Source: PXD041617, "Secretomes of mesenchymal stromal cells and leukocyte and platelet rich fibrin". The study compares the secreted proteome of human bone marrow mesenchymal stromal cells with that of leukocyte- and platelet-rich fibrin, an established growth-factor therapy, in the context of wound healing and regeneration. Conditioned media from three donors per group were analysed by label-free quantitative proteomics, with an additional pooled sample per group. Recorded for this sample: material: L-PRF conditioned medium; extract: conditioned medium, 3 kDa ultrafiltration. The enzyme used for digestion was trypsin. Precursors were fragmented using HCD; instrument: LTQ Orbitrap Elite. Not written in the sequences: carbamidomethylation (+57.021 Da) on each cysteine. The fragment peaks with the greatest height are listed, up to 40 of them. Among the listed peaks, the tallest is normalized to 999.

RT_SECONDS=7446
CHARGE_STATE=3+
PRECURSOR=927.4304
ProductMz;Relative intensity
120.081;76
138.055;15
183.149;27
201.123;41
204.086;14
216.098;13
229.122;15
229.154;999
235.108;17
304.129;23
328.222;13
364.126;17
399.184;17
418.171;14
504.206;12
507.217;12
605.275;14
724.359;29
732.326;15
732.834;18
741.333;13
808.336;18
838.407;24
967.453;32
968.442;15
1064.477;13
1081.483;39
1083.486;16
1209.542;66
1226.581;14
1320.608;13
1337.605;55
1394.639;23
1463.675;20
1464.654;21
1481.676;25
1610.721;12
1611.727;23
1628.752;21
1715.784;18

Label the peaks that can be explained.
229.154: y2 +PI, 328.222: y3 +V, 229.122: b2 +DL, 724.359: b7, 838.407: b8 +N, 967.453: b9 +E, 1081.483: b10 +N, 1209.542: b11 +Q, 605.275: b11 2+, 1337.605: b12 +Q, 1394.639: b13 +G, 1481.676: b14 +S, 741.333: b14 2+, 1628.752: b15 +F, 1715.784: b16 +S, 399.184: b4-H2O, 1064.477: b10-NH3, 1463.675: b14-H2O, 1464.654: b14-NH3, 732.326: b14-H2O 2+, 732.834: b14-NH3 2+, 1610.721: b15-H2O, 1611.727: b15-NH3, 201.123: a2, 216.098: internal SQ, 235.108: internal SF, 120.081: imm. F

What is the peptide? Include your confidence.
DLTSLGHNENQQGSFSSQGGSSFSVPI (99%)